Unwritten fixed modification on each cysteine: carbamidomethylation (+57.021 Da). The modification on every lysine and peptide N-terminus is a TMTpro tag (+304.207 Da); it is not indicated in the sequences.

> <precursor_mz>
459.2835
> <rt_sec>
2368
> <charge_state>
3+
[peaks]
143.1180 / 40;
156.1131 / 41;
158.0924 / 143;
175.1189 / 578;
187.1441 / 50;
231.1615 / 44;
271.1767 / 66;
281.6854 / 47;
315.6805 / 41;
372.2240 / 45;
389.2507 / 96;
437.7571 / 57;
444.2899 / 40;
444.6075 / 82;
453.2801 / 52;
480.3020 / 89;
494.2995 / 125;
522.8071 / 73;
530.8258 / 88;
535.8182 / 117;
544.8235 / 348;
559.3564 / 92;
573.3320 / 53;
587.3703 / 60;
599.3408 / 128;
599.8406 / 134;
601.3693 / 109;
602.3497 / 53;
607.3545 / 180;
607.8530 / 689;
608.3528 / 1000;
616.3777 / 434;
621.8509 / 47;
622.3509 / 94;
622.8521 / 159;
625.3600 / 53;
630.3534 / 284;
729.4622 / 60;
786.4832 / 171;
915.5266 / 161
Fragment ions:
- 175.1189: y1 +R
- 389.2507: y3 +TL
- 559.3564: y5 +GL
- 616.3777: y6 +G
- 729.4622: y7 +L
- 786.4832: y8 +G
- 915.5266: y9 +E
- 231.1615: b1++ +R
- 437.7571: b6++
- 494.2995: b7++ +L
- 544.8235: b8++ +T
- 601.3693: b9++ +L
- 158.0924: y1-NH3
- 271.1767: y2-NH3
- 372.2240: y3-NH3
- 573.3320: b2-NH3
- 630.3534: b3-NH3
- 315.6805: b3-NH3++
- 535.8182: b8-H2O++
- 453.2801: precursor-H2O+++
Top hit: REGLGGLTLR, 0.99
PTMs: only the fixed ones
Elemental formula: C53[13C]7H107N17[15N]2O17
Error: +1.4 ppm
Share of listed intensity explained: 49%
Backbone bonds with an ion: 9 of 9
From protein: Microtubule-associated serine/threonine-protein kinase 1 (Mast1, Q9R1L5)
Species: Mus musculus
Residues the ladder does not order: none

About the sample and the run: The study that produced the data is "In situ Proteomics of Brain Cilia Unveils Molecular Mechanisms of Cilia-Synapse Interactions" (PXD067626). Species of origin: Mus musculus. Sample details: extract: streptavidin-enriched biotinylated proteins; fraction: fraction 9. Peptides were generated by digestion with trypsin. Ions fragmented via HCD.